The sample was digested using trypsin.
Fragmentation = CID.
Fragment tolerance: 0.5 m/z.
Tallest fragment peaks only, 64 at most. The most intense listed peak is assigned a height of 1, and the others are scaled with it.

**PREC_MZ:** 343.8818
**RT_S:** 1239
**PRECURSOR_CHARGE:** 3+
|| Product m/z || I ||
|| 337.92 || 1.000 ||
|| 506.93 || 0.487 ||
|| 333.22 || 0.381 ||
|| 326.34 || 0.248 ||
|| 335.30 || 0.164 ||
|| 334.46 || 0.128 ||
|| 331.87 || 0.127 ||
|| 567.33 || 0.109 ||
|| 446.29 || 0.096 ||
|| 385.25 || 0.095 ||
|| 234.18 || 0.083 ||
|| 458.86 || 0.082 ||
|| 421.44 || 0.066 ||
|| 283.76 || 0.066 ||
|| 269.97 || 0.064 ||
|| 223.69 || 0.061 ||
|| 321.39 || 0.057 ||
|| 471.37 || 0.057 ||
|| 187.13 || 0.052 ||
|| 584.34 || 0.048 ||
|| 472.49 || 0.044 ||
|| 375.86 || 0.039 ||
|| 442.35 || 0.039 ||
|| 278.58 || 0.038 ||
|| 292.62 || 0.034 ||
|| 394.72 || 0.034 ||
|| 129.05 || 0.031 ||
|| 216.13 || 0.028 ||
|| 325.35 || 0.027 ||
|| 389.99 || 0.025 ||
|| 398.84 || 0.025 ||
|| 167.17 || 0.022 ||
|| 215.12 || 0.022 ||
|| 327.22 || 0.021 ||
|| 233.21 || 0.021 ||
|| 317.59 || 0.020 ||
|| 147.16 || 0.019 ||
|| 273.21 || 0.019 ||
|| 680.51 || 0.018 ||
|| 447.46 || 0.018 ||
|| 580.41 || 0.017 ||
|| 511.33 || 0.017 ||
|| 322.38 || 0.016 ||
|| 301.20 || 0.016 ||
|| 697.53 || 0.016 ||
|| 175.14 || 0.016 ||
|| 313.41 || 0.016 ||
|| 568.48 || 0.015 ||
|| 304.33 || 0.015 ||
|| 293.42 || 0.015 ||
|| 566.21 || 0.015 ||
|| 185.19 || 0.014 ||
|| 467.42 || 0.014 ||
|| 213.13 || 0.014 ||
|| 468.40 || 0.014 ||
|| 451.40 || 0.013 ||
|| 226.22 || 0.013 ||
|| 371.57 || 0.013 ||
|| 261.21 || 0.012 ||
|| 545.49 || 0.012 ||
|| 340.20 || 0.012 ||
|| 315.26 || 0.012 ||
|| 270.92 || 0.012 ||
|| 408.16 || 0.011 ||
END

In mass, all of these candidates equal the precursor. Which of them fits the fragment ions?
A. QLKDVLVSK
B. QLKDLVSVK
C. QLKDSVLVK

A
Matched b and y ions stand at 16 for A, 10 for B and 7 for C.

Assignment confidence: confident, 99%
Explained peaks: 234.18 (y2); 333.22 (y3); 167.17 (y3^2); 446.29 (y4); 223.69 (y4^2); 394.72 (y7^2); 584.34 (b5); 292.62 (b5^2); 398.84 (b7^2); 216.13 (y2-18); 567.33 (b5-17); 337.92 (p-18^3); 447.46 (y4 13C); 568.48 (b5-17 13C)